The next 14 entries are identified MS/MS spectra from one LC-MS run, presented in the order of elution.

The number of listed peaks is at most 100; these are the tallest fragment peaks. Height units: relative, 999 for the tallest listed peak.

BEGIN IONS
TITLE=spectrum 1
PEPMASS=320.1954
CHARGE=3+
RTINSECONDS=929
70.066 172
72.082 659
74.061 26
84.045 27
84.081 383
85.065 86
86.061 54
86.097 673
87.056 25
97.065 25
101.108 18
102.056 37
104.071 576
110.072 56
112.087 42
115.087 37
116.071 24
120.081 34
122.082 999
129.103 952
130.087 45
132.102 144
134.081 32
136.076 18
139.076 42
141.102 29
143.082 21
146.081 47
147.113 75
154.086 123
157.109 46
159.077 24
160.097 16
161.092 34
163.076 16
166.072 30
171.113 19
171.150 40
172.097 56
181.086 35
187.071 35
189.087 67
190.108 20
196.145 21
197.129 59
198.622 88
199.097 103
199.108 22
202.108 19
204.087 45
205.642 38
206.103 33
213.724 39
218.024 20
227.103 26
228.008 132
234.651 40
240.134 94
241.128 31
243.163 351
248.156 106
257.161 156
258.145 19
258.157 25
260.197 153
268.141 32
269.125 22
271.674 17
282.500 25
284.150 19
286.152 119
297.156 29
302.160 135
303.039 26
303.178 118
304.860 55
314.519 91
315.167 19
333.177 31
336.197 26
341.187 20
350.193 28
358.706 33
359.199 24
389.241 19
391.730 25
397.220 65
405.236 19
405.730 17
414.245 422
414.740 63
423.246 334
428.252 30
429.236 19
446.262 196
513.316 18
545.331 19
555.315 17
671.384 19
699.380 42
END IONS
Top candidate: REKVGEKL - 99%
Bond coverage: 6 of 7
Stretches of unproven order: R1-E2
Assigned peaks: 86.097 is immonium L/I, 72.082 is immonium V, 414.245 is b3+, 84.081 is immonium K-NH3, 446.262 is y4+, 257.161 is b4++, 260.197 is y2+, 132.102 is y1+, 286.152 is b2+, 248.156 is b4-H2O++, 314.519 is p-NH3+++, 198.622 is b3-H2O++, 397.220 is b3-NH3+, 699.380 is b6+, 112.087 is immonium R-NH3, 102.056 is immonium E, 268.141 is b2-H2O+, 428.252 is y4-H2O+, 297.156 is internal GEK-H2O, 350.193 is b6++, 84.045 is immonium E-H2O, 258.157 is a2+, 269.125 is b2-NH3+, 341.187 is b6-H2O++, 429.236 is y4-NH3+, 405.236 is b7-H2O++, 389.241 is y3+, 545.331 is y5+, 315.167 is internal GEK, 671.384 is a6+, 101.108 is immonium K, 513.316 is b4+, 405.730 is b7-NH3++

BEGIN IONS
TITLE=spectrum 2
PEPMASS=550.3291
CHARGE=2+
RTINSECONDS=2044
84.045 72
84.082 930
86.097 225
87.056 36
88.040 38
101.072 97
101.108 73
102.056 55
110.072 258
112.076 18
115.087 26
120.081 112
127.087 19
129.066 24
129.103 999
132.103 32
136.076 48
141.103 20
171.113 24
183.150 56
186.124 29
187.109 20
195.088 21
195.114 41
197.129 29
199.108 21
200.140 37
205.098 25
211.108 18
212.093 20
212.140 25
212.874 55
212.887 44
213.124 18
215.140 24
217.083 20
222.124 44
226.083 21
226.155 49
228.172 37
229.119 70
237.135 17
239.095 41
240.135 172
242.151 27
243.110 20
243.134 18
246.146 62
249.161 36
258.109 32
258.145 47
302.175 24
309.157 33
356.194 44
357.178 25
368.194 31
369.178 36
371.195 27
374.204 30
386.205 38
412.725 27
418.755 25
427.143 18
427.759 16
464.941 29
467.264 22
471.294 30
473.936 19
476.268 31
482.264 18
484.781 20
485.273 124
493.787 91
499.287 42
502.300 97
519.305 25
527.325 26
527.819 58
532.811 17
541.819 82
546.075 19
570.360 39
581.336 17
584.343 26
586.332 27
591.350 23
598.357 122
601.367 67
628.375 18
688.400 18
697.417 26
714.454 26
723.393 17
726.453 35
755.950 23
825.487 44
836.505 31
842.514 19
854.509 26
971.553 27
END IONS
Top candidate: KEQIVKQNL - 99%
Bond coverage: 8 of 8
Stretches of unproven order: none
Assigned peaks: 84.082 is immonium K-NH3, 86.097 is immonium L/I, 240.135 is b2-H2O+, 485.273 is y4-NH3+, 598.357 is b5+, 101.072 is immonium Q, 502.300 is y4+, 541.819 is p-NH3++, 101.108 is a1+, 84.045 is immonium E-H2O, 229.119 is y2-NH3+, 601.367 is y5+, 246.146 is y2+, 102.056 is immonium E, 258.145 is b2+, 356.194 is y3-H2O+, 825.487 is y7-NH3+, 499.287 is b4+, 570.360 is a5+, 386.205 is b3+, 87.056 is immonium N, 369.178 is b3-NH3+, 726.453 is b6+, 132.103 is y1+, 836.505 is b7-H2O+, 368.194 is b3-H2O+, 476.268 is b8-NH3++, 374.204 is y3+, 471.294 is a4+, 971.553 is y8+, 371.195 is internal EQI, 714.454 is y6+, 854.509 is b7+, 584.343 is y5-NH3+, 418.755 is b7-H2O++, 357.178 is y3-NH3+, 484.781 is b8++, 842.514 is y7+, 482.264 is b4-NH3+, 581.336 is b5-NH3+, 427.759 is b7++

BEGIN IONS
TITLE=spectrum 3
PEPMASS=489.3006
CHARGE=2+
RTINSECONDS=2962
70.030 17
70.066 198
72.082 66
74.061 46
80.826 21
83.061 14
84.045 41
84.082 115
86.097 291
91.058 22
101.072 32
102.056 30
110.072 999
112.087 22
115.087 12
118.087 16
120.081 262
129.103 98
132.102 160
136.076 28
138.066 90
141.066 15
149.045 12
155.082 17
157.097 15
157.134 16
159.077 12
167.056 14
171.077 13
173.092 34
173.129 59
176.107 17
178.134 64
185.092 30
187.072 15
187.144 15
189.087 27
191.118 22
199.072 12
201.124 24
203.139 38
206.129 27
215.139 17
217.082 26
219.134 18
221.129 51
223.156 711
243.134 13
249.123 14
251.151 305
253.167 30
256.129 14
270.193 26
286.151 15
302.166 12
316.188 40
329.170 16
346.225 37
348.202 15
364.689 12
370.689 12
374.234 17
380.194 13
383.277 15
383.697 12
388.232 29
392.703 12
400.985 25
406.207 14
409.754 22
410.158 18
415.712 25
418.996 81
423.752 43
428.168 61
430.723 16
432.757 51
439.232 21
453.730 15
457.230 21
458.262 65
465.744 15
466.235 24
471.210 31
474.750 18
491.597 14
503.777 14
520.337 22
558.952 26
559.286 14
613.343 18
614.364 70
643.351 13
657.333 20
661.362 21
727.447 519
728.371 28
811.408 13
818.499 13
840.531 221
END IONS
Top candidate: HILRPGTAL - 99%
Bond coverage: 6 of 8
Stretches of unproven order: P5-T7
Assigned peaks: 110.072 is immonium H, 223.156 is a2+, 727.447 is y7+, 251.151 is b2+, 86.097 is immonium L/I, 840.531 is y8+, 70.066 is immonium P, 132.102 is y1+, 614.364 is y6+, 458.262 is y5+, 74.061 is immonium T, 423.752 is b8++, 203.139 is y2+, 346.225 is b3-H2O+, 173.092 is internal TA, 388.232 is b7++, 270.193 is internal LR, 520.337 is b4+, 112.087 is immonium R-NH3, 155.082 is internal PG, 141.066 is internal GT-H2O, 383.277 is internal ILR, 256.129 is internal PGT, 159.077 is internal GT

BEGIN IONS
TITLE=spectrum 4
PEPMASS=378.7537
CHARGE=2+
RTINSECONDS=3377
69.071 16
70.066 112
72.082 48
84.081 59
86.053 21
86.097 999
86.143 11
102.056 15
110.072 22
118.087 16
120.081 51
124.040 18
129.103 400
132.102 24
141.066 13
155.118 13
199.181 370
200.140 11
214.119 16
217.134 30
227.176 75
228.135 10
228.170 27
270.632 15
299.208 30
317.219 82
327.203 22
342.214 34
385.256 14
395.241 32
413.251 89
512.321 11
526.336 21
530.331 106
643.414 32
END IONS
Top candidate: ILGGVKAV - 95%
Bond coverage: 4 of 7
Stretches of unproven order: G3-V5, K6-A7
Assigned peaks: 86.097 is immonium L/I, 199.181 is a2+, 530.331 is y6+, 317.219 is y3+, 227.176 is b2+, 84.081 is immonium K-NH3, 72.082 is immonium V, 342.214 is internal GGVK, 643.414 is y7+, 299.208 is y3-H2O+, 228.170 is internal VK, 327.203 is internal LGGV, 214.119 is internal GGV, 118.087 is y1+, 200.140 is internal KA, 228.135 is internal LGG

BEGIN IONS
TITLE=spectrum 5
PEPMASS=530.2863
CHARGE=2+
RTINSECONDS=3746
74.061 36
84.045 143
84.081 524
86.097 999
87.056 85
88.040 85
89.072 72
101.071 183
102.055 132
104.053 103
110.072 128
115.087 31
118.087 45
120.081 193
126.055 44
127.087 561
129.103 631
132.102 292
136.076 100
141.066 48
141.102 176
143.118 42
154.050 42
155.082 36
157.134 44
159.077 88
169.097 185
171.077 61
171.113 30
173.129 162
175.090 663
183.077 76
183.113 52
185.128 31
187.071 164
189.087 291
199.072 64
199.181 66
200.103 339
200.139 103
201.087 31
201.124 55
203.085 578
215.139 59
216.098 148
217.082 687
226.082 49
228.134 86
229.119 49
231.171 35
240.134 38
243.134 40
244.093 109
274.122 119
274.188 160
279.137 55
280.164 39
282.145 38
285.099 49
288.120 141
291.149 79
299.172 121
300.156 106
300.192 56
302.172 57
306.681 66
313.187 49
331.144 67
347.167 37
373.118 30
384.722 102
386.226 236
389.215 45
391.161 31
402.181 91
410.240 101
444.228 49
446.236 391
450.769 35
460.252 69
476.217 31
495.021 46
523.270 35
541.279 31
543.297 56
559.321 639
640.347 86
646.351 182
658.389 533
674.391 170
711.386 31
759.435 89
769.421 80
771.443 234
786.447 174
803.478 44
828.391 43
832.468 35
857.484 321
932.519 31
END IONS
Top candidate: AMAQVIGDRV - 99%
Bond coverage: 8 of 9
Stretches of unproven order: A1-M2
Assigned peaks: 86.097 is immonium L/I, 175.090 is a2+, 559.321 is y5+, 203.085 is b2+, 658.389 is y6+, 446.236 is y4+, 857.484 is y8+, 101.071 is immonium Q, 786.447 is y7+, 274.188 is y2+, 84.045 is immonium Q-NH3, 299.172 is internal AQV, 274.122 is b3+, 104.053 is immonium M, 384.722 is y7-H2O++, 402.181 is b4+, 88.040 is immonium D, 769.421 is y7-NH3+, 331.144 is internal MAQ, 389.215 is y3+, 118.087 is y1+, 280.164 is y5++

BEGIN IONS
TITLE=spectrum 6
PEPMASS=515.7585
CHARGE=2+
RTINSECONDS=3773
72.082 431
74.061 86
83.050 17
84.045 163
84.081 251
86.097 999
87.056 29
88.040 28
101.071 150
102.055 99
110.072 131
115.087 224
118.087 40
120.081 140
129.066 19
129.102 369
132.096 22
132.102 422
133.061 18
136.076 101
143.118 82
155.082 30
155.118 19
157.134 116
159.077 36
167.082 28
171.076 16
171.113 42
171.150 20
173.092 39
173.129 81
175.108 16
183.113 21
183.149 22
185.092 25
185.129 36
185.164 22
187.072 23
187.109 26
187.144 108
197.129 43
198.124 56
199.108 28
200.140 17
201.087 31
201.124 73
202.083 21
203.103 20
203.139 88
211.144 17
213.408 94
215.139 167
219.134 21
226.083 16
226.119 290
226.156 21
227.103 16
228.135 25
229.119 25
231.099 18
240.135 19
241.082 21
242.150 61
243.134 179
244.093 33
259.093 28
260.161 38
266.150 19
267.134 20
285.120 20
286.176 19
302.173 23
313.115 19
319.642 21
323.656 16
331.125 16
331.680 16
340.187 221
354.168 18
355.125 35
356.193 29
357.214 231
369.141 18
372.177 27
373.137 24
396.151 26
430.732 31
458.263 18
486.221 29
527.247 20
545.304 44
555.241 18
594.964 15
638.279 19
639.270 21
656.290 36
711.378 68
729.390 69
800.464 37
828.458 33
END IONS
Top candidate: LEENSTPQL - 99%
Bond coverage: 7 of 8
Stretches of unproven order: L1-E2
Assigned peaks: 86.097 is immonium L/I, 132.102 is y1+, 357.214 is y3+, 340.187 is y3-NH3+, 243.134 is b2+, 215.139 is a2+, 84.045 is immonium E-H2O, 101.071 is immonium Q, 102.055 is immonium E, 74.061 is immonium T, 242.150 is y2-H2O+, 260.161 is y2+, 656.290 is b6-H2O+, 355.125 is internal EEN-H2O, 87.056 is immonium N, 486.221 is b4+, 372.177 is b3+, 373.137 is internal EEN, 313.115 is internal ENS-H2O, 555.241 is b5-H2O+, 354.168 is b3-H2O+, 458.263 is y4+, 331.125 is internal ENS

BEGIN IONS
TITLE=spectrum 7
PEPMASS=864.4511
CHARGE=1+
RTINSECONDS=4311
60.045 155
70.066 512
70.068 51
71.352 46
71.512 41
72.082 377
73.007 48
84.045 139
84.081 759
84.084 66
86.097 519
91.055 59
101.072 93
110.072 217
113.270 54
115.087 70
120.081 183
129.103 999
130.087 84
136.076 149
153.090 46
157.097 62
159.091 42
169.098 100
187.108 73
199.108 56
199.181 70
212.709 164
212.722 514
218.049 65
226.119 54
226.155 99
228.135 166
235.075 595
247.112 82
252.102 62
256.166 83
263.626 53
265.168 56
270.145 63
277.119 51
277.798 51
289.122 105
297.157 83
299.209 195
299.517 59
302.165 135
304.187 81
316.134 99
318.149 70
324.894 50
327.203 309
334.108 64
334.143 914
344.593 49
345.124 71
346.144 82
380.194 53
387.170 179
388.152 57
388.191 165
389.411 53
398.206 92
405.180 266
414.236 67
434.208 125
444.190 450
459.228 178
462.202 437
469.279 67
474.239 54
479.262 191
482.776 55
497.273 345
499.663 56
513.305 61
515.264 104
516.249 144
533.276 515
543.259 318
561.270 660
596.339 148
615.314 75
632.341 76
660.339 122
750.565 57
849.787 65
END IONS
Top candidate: SM[Oxidation]VAGVVSV - 99%
Bond coverage: 6 of 8
Stretches of unproven order: S1-M2, S8-V9
Assigned peaks: 334.143 is b3+, 561.270 is b6+, 235.075 is b2+, 533.276 is a6+, 444.190 is b5-H2O+, 462.202 is b5+, 72.082 is immonium V, 497.273 is b6-CH4SO+, 543.259 is b6-H2O+, 327.203 is internal VAGV, 405.180 is b4+, 387.170 is b4-H2O+, 228.135 is internal VAG, 60.045 is a1+, 596.339 is b7-CH4SO+, 434.208 is a5+, 660.339 is b7+, 398.206 is b5-CH4SO+, 256.166 is internal GVV, 304.187 is y3+, 632.341 is a7+, 187.108 is y2-H2O+, 318.149 is internal M[Oxidation]VA, 270.145 is b3-CH4SO+, 513.305 is y6-H2O+

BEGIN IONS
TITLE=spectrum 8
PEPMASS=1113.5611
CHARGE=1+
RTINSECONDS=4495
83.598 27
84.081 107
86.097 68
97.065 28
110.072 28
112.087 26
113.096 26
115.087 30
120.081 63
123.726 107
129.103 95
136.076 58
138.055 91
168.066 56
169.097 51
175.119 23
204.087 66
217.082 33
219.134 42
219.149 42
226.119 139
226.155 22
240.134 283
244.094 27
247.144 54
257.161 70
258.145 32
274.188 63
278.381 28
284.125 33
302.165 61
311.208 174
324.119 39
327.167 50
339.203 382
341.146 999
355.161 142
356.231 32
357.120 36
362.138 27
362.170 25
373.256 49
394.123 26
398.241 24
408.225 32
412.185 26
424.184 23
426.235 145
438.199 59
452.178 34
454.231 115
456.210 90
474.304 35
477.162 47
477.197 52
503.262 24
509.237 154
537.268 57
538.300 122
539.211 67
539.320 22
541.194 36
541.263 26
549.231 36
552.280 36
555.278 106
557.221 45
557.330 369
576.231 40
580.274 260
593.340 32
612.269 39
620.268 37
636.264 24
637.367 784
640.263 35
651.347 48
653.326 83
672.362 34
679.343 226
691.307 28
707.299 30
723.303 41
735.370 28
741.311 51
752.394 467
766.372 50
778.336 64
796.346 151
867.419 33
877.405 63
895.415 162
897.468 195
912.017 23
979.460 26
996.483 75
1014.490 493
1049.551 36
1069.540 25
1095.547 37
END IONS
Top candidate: FVDDYTVRV - 98%
Bond coverage: 7 of 8
Stretches of unproven order: F1-V2
Assigned peaks: 637.367 is y5+, 752.394 is y6+, 996.483 is b8+, 120.081 is immonium F, 274.188 is y2+, 136.076 is immonium Y, 247.144 is b2+, 477.197 is b4+, 741.311 is b6+, 373.256 is y3+, 219.149 is a2+, 723.303 is b6-H2O+, 612.269 is a5+, 1095.547 is p-H2O+, 474.304 is y4+, 640.263 is b5+, 867.419 is y7+, 735.370 is y6-NH3+, 979.460 is b8-NH3+, 394.123 is internal DDY, 112.087 is immonium R-NH3, 362.170 is b3+

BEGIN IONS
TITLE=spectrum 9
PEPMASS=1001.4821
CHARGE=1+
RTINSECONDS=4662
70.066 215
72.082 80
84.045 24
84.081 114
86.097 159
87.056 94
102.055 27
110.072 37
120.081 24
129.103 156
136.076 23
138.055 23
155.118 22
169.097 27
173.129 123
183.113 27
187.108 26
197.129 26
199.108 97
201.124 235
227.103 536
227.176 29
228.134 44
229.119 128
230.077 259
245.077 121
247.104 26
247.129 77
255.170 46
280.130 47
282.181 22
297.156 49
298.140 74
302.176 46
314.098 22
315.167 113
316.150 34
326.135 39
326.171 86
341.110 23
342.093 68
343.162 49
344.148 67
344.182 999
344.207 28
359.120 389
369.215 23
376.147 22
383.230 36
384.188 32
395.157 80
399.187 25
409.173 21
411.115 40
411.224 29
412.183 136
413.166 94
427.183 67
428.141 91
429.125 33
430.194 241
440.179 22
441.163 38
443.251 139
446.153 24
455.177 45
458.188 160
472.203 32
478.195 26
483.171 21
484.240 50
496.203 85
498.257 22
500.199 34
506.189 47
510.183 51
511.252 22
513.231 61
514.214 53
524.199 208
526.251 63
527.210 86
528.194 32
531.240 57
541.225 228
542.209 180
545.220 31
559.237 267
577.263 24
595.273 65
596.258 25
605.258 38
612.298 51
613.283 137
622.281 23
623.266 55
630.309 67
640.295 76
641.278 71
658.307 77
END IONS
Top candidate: SLNDEVPEV - 99%
Bond coverage: 6 of 8
Stretches of unproven order: S1-L2, E8-V9
Assigned peaks: 344.182 is y3+, 227.103 is internal PE, 359.120 is internal NDE, 559.237 is b5+, 230.077 is internal ND, 430.194 is b4+, 201.124 is b2+, 541.225 is b5-H2O+, 70.066 is immonium P, 542.209 is b5-NH3+, 458.188 is internal NDEV, 86.097 is immonium L/I, 443.251 is y4+, 412.183 is b4-H2O+, 229.119 is y2-H2O+, 173.129 is a2+, 245.077 is internal DE, 315.167 is b3+, 199.108 is internal PE-CO, 413.166 is b4-NH3+, 87.056 is immonium N, 326.171 is y3-H2O+, 72.082 is immonium V, 658.307 is b6+, 247.129 is y2+, 640.295 is b6-H2O+, 641.278 is b6-NH3+, 630.309 is a6+, 344.148 is internal DEV, 531.240 is a5+, 343.162 is internal LND, 228.134 is internal LN, 326.135 is internal DEV-H2O, 472.203 is internal LNDE, 102.055 is immonium E, 197.129 is internal VP, 84.045 is immonium E-H2O, 341.110 is internal NDE-H2O

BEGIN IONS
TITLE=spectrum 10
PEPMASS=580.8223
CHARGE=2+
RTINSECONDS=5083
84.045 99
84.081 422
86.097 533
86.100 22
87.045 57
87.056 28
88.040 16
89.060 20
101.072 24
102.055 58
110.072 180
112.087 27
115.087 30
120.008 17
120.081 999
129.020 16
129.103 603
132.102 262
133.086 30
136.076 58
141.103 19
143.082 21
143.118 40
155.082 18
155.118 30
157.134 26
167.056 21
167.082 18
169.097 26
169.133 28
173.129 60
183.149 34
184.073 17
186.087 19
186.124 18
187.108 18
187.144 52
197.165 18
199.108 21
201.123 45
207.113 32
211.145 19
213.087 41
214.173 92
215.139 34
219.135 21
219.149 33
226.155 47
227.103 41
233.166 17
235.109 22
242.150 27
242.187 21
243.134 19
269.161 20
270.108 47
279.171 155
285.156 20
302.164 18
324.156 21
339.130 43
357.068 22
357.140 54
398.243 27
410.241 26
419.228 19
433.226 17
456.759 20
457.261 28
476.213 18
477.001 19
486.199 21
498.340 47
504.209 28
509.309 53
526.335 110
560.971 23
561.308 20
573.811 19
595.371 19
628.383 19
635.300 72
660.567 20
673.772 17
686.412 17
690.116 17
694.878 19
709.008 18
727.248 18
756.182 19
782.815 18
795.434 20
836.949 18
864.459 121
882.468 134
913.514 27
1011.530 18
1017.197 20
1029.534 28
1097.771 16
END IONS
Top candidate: KLANVPDGSFL - 99%
Bond coverage: 5 of 10
Stretches of unproven order: K1-L2, A3-V5, P6-G8
Assigned peaks: 120.081 is immonium F, 86.097 is immonium L/I, 84.081 is immonium K-NH3, 132.102 is y1+, 279.171 is y2+, 882.468 is b9+, 864.459 is b9-H2O+, 526.335 is b5+, 635.300 is y6+, 357.140 is internal PDGS, 509.309 is b5-NH3+, 270.108 is internal PDG, 498.340 is a5+, 213.087 is internal PD, 207.113 is internal SF-CO, 1029.534 is b10+, 87.056 is immonium N, 504.209 is internal PDGSF, 398.243 is internal LANV, 410.241 is b4-NH3+, 235.109 is internal SF, 242.187 is b2+, 285.156 is internal ANV, 795.434 is b8+, 186.087 is internal AN, 1011.530 is b10-H2O+, 433.226 is b9-NH3++, 88.040 is immonium D

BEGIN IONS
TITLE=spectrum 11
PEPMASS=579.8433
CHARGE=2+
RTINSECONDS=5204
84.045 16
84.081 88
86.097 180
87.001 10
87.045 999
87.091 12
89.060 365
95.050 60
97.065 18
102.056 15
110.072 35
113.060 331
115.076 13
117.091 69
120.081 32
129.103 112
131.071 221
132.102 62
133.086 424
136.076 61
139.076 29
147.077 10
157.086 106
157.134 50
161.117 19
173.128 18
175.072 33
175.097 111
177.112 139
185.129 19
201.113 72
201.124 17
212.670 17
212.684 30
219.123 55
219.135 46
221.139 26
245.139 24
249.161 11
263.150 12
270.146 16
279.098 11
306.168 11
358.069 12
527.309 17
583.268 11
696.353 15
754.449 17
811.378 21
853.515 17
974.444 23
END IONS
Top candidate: KELLNVGVSSL - 90%
Bond coverage: 4 of 10
Stretches of unproven order: K1-G7
Assigned peaks: 86.097 is immonium L/I, 84.081 is immonium K-NH3, 132.102 is y1+, 219.135 is y2+, 754.449 is b7+, 201.124 is y2-H2O+, 853.515 is b8+, 84.045 is immonium E-H2O, 102.056 is immonium E, 306.168 is y3+

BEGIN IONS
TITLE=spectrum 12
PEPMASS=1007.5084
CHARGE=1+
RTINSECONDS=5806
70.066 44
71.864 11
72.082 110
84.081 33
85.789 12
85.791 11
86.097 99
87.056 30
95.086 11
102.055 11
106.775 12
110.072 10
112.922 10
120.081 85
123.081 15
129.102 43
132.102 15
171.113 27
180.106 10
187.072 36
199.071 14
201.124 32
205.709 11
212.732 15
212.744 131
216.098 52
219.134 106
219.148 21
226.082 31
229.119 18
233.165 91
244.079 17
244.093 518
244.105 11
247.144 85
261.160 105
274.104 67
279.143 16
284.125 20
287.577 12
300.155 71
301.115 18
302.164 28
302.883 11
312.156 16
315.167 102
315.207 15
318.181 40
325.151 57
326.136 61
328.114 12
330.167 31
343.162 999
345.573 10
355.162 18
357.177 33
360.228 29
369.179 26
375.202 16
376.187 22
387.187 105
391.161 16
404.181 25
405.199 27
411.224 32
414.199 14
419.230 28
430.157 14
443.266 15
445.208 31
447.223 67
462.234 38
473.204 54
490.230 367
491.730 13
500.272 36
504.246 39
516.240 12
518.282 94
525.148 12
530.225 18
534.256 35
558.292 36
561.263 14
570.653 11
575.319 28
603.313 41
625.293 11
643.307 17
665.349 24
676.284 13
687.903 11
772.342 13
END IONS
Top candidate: NEVFIGESL - 99%
Bond coverage: 6 of 8
Stretches of unproven order: N1-E2, G6-E7
Assigned peaks: 343.162 is b3+, 244.093 is b2+, 490.230 is b4+, 72.082 is immonium V, 219.134 is y2+, 387.187 is y4-H2O+, 261.160 is internal FI, 315.167 is a3+, 86.097 is immonium L/I, 518.282 is y5+, 233.165 is internal FI-CO, 247.144 is internal VF, 120.081 is immonium F, 300.155 is internal IGE, 447.223 is internal FIGE, 274.104 is internal GES, 473.204 is b4-NH3+, 216.098 is a2+, 603.313 is b5+, 318.181 is internal FIG, 462.234 is a4+, 500.272 is y5-H2O+, 187.072 is internal GE, 201.124 is y2-H2O+, 330.167 is y3-H2O+, 87.056 is a1+, 360.228 is internal VFI, 575.319 is a5+, 405.199 is y4+, 171.113 is internal IG, 665.349 is y6+, 376.187 is internal EVF, 219.148 is internal VF-CO, 229.119 is internal EV, 643.307 is b6-NH3+, 132.102 is y1+, 102.055 is immonium E

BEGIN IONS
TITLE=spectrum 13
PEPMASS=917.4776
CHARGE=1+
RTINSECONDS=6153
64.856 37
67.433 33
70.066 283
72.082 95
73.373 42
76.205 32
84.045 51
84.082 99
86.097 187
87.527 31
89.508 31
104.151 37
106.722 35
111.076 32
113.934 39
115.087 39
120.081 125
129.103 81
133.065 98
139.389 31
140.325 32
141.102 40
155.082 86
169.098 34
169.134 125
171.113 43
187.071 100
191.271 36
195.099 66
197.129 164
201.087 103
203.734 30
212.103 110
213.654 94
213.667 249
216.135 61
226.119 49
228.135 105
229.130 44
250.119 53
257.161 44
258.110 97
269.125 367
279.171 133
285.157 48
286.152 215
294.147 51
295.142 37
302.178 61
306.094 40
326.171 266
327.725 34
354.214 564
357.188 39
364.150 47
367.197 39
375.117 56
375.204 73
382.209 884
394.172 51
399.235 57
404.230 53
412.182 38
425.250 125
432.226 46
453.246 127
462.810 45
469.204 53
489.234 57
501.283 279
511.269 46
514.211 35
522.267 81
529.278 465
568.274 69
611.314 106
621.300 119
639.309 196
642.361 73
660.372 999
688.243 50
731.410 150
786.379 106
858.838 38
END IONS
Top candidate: GEAPGGGLFL - 99%
Bond coverage: 6 of 9
Stretches of unproven order: G1-E2, P4-G5, G7-L8
Assigned peaks: 660.372 is y7+, 382.209 is internal PGGGL, 529.278 is internal PGGGLF, 269.125 is internal PGGG, 70.066 is immonium P, 639.309 is b8+, 86.097 is immonium L/I, 731.410 is y8+, 279.171 is y2+, 120.081 is immonium F, 621.300 is b8-H2O+, 212.103 is internal PGG, 611.314 is a8+, 786.379 is b9+, 228.135 is internal GGL, 187.071 is b2+, 258.110 is b3+, 375.204 is internal GGLF, 469.204 is b6+, 84.045 is immonium E-H2O, 394.172 is b5-H2O+, 226.119 is internal APG, 285.157 is internal GGGL, 412.182 is b5+

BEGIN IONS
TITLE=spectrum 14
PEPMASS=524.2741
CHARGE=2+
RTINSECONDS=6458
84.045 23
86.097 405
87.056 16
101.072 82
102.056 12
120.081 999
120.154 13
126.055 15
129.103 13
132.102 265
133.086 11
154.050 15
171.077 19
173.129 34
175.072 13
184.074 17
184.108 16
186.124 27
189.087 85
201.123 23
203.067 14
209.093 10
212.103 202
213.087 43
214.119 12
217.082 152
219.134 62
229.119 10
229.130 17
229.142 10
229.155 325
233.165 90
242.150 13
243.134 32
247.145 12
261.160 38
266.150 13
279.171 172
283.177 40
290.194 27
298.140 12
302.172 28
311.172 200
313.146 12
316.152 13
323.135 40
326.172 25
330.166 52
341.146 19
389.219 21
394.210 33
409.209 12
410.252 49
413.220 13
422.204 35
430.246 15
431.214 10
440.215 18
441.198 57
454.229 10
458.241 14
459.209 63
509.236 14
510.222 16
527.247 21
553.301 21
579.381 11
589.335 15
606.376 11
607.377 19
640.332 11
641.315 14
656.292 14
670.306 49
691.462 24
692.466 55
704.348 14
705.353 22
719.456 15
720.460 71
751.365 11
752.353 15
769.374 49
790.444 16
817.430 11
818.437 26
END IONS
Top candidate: SEIEPNVFL - 99%
Bond coverage: 6 of 8
Stretches of unproven order: S1-E2, P5-N6
Assigned peaks: 120.081 is immonium F, 86.097 is immonium L/I, 132.102 is y1+, 212.103 is internal PN, 311.172 is internal PNV, 279.171 is y2+, 217.082 is b2+, 189.087 is a2+, 459.209 is b4+, 441.198 is b4-H2O+, 330.166 is b3+, 769.374 is b7+, 670.306 is b6+, 323.135 is internal EPN-H2O, 261.160 is y2-H2O+, 243.134 is internal EI, 302.172 is a3+, 186.124 is internal NV-CO, 84.045 is immonium E-H2O, 341.146 is internal EPN, 440.215 is internal EPNV, 184.108 is internal PN-CO, 87.056 is immonium N, 752.353 is b7-NH3+, 589.335 is y5+, 458.241 is internal PNVF, 214.119 is internal NV, 247.145 is internal VF, 102.056 is immonium E, 751.365 is b7-H2O+, 431.214 is a4+, 454.229 is internal IEPN

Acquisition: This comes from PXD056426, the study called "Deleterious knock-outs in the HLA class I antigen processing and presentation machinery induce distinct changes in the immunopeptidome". The sample comes from Homo sapiens. Note that the peptides were measured with no protease digestion. The mass spectrometer used was Q Exactive HF, with HCD as the fragmentation method.